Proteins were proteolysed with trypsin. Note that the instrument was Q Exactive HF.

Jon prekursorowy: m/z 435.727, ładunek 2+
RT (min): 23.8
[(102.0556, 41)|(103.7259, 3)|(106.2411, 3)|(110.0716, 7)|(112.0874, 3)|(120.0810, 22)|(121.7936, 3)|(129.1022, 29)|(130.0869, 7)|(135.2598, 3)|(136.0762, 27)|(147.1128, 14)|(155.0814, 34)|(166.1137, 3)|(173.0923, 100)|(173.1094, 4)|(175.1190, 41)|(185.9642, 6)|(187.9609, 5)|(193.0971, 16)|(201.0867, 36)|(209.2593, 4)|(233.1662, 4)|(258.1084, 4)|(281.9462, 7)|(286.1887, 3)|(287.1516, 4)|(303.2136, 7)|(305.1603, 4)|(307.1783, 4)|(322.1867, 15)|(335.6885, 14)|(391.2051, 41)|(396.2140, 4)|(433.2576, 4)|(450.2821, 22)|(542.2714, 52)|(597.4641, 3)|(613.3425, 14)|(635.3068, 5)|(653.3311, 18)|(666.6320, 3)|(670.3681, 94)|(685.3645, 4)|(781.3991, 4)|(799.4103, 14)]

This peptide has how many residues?
7 amino acid residues.

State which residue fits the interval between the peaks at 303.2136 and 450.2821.
Measured gap 147.0685 versus residue mass 147.0684: a match to phenylalanine (F).

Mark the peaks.
147.1128 -> y1 +K, 303.2136 -> y2 +R, 450.2821 -> y3 +F, 613.3425 -> y4 +Y, 307.1783 -> y4++, 670.3681 -> y5 +G, 335.6885 -> y5++, 799.4103 -> y6 +E, 201.0867 -> b2 +AE, 258.1084 -> b3 +G, 129.1022 -> y1-H2O, 130.0869 -> y1-NH3, 286.1887 -> y2-NH3, 433.2576 -> y3-NH3, 781.3991 -> y6-H2O, 391.2051 -> y6-H2O++, 173.0923 -> a2, 102.0556 -> Imm-E, 112.0874 -> Imm-R-NH3, 120.0810 -> Imm-F, 136.0762 -> Imm-Y

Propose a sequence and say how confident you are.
{"AEGYFRK": "high"}

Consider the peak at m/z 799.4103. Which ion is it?
The peak at m/z 799.4103 is assigned to y6, which represents the last 6 residues (EGYFRK), charge 1+.

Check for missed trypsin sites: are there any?
n = 1; after R6.